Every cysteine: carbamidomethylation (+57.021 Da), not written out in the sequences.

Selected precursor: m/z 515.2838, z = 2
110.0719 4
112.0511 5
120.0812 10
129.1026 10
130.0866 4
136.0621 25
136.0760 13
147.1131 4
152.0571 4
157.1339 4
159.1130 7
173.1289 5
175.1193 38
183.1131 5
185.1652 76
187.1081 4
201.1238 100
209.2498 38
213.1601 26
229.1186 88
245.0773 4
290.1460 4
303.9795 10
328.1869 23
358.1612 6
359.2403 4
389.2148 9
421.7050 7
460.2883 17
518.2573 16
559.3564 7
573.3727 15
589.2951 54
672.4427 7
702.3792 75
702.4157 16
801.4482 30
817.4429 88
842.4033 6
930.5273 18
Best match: DLVLAEVDR (very high)
Mods: none | Bonds covered: 7 of 8 | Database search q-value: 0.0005 | Protein: Putative ribosome-binding factor A, mitochondrial (Rbfa, Q6P3B9) | Location: 189-197 | Species: Mus musculus | Measured neutral mass: 1028.553 Da
Explained peaks:
- 175.1193: y1
- 290.1460: y2
- 389.2148: y3
- 518.2573: y4
- 589.2951: y5
- 702.3792: y6
- 801.4482: y7
- 229.1186: b2
- 328.1869: b3
- 201.1238: a2
Further peaks fit a co-eluting peptide: VLDELTLAR [z=2] - b2 213.1601, y3 359.2403, y4 460.2883, y5 573.3727, y6 702.4157, y7 817.4429, y8 930.5273

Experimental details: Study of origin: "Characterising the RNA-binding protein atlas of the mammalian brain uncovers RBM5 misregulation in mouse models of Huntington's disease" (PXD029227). The sample was taken from Mus musculus. Conditions of this sample: material: brain hemisphere dissociated cells; genotype: wild type (R6/2 littermate); treatment: UV cross-linked (254 nm); extract: oligo(dT) pull-down of RNA-bound peptides; method: Q Exactive HF, C18 nanoLC, DDA. The proteins had been digested by trypsin. Note that fragmentation was by HCD.